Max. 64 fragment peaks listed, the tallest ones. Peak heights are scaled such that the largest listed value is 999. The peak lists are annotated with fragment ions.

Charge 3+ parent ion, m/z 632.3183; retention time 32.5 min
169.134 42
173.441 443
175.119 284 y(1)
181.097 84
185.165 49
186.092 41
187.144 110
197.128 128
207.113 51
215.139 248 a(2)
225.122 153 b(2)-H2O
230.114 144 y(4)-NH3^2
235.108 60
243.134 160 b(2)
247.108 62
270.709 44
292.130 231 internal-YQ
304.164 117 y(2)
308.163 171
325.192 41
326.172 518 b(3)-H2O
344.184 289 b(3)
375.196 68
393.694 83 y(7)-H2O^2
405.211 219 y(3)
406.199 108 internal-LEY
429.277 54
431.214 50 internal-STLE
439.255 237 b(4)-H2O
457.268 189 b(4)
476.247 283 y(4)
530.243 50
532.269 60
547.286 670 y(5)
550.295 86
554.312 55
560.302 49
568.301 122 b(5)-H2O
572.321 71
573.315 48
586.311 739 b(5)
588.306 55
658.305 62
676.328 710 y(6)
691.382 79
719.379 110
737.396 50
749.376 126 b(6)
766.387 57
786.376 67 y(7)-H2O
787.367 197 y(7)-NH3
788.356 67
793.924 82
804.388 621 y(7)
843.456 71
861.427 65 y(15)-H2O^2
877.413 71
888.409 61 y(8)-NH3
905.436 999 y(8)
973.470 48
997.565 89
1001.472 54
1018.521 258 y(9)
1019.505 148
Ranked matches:
- [+42.0106]-LSTLEYQITQEAATER (prob. 90%)
Calculated mass: 1893.9320 Da
Precursor error: +0.6 ppm
Intensity explained: 73%
Backbone bonds with an ion: 14 of 15
Protein: Multifunctional fusion protein (msrB, D5RDT2)
Position in protein: 362-377
Taxon: Fusobacterium nucleatum
Neutral mass: 1893.933 Da

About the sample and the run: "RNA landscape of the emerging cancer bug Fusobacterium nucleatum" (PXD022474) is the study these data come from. Sample from Fusobacterium nucleatum subsp. nucleatum ATCC 23726. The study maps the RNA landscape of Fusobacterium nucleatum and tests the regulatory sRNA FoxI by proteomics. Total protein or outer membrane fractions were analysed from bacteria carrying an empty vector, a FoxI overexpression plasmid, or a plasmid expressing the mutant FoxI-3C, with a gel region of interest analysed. Recorded for this sample: strain: ATCC 23726. The protease used was trypsin. Instrument and fragmentation method: Orbitrap Fusion, HCD.